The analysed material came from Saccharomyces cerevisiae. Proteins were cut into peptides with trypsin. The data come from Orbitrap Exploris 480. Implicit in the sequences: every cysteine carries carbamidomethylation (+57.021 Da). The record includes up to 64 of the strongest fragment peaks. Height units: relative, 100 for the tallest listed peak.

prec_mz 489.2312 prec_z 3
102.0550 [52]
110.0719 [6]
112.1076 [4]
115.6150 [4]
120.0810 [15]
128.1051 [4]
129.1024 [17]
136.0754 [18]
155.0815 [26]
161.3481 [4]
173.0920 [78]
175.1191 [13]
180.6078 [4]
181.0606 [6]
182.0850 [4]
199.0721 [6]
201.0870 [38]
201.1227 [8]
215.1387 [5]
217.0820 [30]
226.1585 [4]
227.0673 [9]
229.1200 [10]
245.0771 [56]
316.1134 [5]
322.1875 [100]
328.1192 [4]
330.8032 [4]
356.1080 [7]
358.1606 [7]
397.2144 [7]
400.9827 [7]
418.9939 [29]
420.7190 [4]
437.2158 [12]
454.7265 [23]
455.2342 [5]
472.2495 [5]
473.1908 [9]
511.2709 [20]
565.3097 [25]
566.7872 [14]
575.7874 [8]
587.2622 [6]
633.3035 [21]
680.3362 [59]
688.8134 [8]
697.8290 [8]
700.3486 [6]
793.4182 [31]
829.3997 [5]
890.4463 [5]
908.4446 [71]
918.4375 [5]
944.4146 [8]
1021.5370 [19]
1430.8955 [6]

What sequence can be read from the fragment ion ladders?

The precursor ion (m/z 489.2312, charge 3+) has a neutral mass of 1464.672 Da.

We read the y series from the C-terminus, starting from water plus a proton (19.018):
y1 175.1191: +156.1013 = R
y2 322.1875: +147.0684 = F
y3 437.2158: +115.0283 = D
y4 565.3097: +128.0939 = K
y5 680.3362: +115.0265 = D
y6 793.4182: +113.0820 = L/I
y7 908.4446: +115.0264 = D
y8 1021.5370: +113.0924 = L/I
Beyond the last y ion, up to the whole peptide (MH+): 444.14 = an unassigned stretch

Starting from a proton (1.007), the b series reads from the N-terminus:
b2 201.0870: +200.0797 = a gap (could be A + E, in either order)
b3 316.1134: +115.0264 = D

Given the precursor mass, the b ion at 316.1134 and the y ion at 1021.5370 break bonds that are 129.04 apart: E

Partial sequence: [gap 200.0797]DELDLDKDFR. L stands for leucine or isoleucine, which have the same mass.

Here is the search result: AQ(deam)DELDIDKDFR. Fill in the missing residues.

200.0797: AQ(deam), 200.080 by calculation
Total: 1464.673 Da calculated, 1464.672 Da from the precursor.

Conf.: almost certain
Peak labels: 322.1875 -> y2, 173.0920 -> a2, 908.4446 -> y7, 680.3362 -> y5, 245.0771 -> int(Q(deam)D), 102.0550 -> Imm-E, 201.0870 -> b2, 793.4182 -> y6, 217.0820 -> int(Q(deam)D-CO), 565.3097 -> y4, 454.7265 -> y7^2, 633.3035 -> y10^2, 511.2709 -> y8^2, 1021.5370 -> y8, 120.0810 -> Imm-F, 566.7872 -> y9-H2O^2, 175.1191 -> y1, 437.2158 -> y3, 229.1200 -> int(LD), 473.1908 -> int(DELD), 688.8134 -> y11-H2O^2, 201.1227 -> int(LD-CO), 575.7874 -> y9^2, 697.8290 -> y11^2, 397.2144 -> y6^2, 358.1606 -> int(DEL), 316.1134 -> b3, 890.4463 -> y7-H2O